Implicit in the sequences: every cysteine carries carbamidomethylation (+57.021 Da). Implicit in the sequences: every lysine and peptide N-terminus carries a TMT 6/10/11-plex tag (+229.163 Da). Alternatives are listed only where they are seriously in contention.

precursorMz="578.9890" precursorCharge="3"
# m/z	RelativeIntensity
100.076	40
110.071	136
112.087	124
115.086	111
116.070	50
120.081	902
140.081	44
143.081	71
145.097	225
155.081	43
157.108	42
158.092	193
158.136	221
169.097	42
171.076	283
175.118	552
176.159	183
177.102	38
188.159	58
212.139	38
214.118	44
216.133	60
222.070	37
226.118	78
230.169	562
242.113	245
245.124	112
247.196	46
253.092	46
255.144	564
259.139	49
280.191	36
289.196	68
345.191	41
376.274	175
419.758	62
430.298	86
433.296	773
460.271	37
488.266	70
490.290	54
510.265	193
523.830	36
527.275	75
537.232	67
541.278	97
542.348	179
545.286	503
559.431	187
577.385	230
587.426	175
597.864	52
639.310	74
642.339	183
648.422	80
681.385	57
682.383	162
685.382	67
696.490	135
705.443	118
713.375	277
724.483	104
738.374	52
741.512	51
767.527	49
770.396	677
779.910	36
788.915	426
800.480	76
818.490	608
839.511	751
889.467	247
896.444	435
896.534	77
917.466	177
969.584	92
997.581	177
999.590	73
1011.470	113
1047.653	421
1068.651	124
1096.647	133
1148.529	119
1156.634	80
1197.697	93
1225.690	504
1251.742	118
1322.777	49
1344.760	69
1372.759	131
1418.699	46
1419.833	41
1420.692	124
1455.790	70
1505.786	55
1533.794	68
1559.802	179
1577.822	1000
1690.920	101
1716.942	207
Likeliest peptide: KHDGTVEFTSR (99%)
Formula: C70[13C]8H125N19[15N]2O23 | Calculated mass: 1733.9466 Da | Mass error: -0.8 ppm | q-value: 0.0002 | Neutral mass: 1733.945 Da
Annotation: {"immonium F": 120.081, "b3": 839.511, "cleaved tag": 230.169, "y1": 175.118, "b7": 1225.690, "y8": 896.444, "y1-NH3": 158.092, "y4": 510.265, "a1": 559.431, "b5": 997.581, "b1": 587.426, "immonium H": 110.071, "a2": 696.490, "b6": 1096.647, "b8": 1372.759, "immonium R-NH3": 112.087, "a6": 1068.651, "y10": 1148.529, "y9": 1011.470, "y2-NH3": 245.124, "b2": 724.483, "a7": 1197.697, "a5": 969.584, "b4": 896.534, "y5": 639.310, "b9-H2O": 1455.790, "a8": 1344.760, "b5-H2O++": 490.290, "y6": 738.374, "y1-H2O": 157.108, "y3-H2O": 345.191}

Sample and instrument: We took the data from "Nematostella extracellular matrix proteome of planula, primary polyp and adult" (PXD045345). Sample: Nematostella vectensis. The sample: material: decellularized mesoglea (extracellular matrix). Digestion protease: trypsin. What were the spectra measured on? Q Exactive.